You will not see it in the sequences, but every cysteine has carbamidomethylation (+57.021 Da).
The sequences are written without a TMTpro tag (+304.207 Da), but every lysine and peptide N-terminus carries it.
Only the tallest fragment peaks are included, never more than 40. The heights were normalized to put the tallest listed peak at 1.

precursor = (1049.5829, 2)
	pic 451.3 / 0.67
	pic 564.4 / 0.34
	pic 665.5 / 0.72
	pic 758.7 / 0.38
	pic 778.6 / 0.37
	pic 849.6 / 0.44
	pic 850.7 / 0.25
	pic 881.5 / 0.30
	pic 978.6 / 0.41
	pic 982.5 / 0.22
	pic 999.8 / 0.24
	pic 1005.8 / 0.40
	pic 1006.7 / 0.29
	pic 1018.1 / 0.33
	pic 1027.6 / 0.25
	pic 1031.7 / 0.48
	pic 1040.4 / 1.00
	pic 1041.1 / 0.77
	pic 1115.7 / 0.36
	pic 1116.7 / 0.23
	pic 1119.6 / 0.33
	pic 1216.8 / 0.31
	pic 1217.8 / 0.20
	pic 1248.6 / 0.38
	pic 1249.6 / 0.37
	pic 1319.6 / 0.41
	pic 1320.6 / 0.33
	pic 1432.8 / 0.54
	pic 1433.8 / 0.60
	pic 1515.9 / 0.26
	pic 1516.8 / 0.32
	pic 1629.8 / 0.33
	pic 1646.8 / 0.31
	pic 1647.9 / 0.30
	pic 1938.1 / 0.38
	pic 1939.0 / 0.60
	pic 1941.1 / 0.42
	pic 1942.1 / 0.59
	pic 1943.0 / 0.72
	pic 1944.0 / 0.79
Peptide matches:
1) GGNNSFTHEALTLK at M+1	90%
Molecular formula: C80[13C]14H151N21[15N]4O28
Calculated monoisotopic mass: 2096.1511 Da
Bond coverage: 8 of 13
Neutral mass: 2097.151 Da (M+1 peak)
Order not shown by the fragments: G1-F6
Interpreted peaks:
ion	m/z
y1	451.3
y2	564.4
y3	665.5
y4	778.6
y5	849.6
y5 isotope	850.7
b6	881.5
y6	978.6
b7	982.5
p-H2O^2	1040.4
y7	1115.7
y7 isotope	1116.7
b8	1119.6
y8	1216.8
y8 isotope	1217.8
b9	1248.6
b9 isotope	1249.6
b10	1319.6
b10 isotope	1320.6
b11	1432.8
b12-H2O	1515.9
b12-NH3	1516.8
b13-NH3	1629.8
b13	1646.8
b13 isotope	1647.9

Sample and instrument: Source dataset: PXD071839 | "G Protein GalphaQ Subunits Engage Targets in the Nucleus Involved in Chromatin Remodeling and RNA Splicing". This one is from Homo sapiens. The sample: strain: HEK293A; material: cells; extract: streptavidin pulldown of biotinylated proteins; multiplexed conditions: Galphaq(Q209L)-TurboID, Galphaq(wild type)-TurboID, TurboID-CaaX control. The protein sample was treated with trypsin for digestion. Instrument = Orbitrap Fusion; fragmentation = CID. Fragments were measured at unit resolution, so match them within 0.5 m/z.